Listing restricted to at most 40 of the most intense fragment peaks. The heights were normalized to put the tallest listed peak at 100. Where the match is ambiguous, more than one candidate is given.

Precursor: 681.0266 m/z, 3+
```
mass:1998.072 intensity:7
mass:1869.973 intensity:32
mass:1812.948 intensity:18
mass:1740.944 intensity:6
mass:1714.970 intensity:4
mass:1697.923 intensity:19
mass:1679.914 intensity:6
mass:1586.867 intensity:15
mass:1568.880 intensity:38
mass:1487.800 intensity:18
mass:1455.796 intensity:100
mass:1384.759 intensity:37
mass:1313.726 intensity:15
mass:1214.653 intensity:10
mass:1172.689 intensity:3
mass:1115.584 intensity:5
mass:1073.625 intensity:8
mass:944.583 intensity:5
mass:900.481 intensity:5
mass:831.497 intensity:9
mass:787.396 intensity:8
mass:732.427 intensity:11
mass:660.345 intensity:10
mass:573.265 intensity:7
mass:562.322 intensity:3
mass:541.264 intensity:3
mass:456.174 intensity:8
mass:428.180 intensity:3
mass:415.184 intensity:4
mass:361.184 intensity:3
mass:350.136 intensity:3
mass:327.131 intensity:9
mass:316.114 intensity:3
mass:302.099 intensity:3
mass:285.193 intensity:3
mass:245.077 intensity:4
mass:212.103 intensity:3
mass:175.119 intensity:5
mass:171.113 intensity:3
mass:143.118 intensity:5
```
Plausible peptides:
1. [Carbamyl]-KGDEIAAVVLQVDAERER | moderate
2. K[Carbamyl]GDEIAAVVLQVDAERER | very weak
These differ only in where the modification sits.
Protein's organism: Enterobacter cloacae
Interpreted peaks (top candidate):
y1 +R 175.119
y5 660.345
y9 1115.584
y10 +V 1214.653
y11 +V 1313.726
y12 +A 1384.759
y13 +A 1455.796
y14 +I 1568.880
y15 +E 1697.923
y16 +D 1812.948
y17 +G 1869.973
y15-H2O 1679.914
b2-NH3 212.103
b3-NH3 327.131
b4-NH3 456.174
int. AV-CO 143.118
int. AV 171.113
int. DE 245.077
int. GDE 302.099
int. DAE 316.114
int. GDEI 415.184

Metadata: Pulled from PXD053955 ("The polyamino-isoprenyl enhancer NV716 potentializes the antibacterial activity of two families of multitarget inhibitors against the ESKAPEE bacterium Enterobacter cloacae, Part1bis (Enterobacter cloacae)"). Sampled organism(s): Enterobacter cloacae. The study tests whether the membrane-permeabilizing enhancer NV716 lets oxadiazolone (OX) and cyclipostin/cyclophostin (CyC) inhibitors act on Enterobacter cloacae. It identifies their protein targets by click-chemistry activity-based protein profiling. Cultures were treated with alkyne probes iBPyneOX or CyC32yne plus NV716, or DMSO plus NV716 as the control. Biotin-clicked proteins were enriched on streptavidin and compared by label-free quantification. enzyme=trypsin. MS used: Q Exactive Plus. Processing: isotope clusters collapsed and converted to charge 1; other peaks left as measured.